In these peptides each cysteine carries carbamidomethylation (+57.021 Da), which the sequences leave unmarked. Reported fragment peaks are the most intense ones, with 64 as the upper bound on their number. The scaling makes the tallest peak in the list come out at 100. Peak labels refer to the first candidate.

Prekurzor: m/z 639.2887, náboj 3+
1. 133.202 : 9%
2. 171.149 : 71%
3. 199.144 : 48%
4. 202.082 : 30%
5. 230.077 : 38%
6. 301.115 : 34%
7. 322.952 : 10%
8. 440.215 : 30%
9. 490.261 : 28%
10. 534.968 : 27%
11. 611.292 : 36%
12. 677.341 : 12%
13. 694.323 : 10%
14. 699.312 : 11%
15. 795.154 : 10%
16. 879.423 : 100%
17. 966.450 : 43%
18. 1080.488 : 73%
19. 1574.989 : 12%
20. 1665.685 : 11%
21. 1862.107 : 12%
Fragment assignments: -
Best hit: no confident match
Observed mass: 1914.844 Da

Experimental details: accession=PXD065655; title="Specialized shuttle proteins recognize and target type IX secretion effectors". The sample comes from Flavobacterium johnsoniae. Experimental condition: strain: CJ1827 (streptomycin-resistant derivative of ATCC 17061); material: cell lysate; medium: Casitone Yeast Extract (CYE); extract: anti-GFP co-immunoprecipitation after DSSO cross-linking. Protein digestion was performed with trypsin. The instrument in this experiment was Q Exactive Plus. These are deconvoluted peaks, so an ion of higher charge, the precursor included, can appear at its 1+ m/z.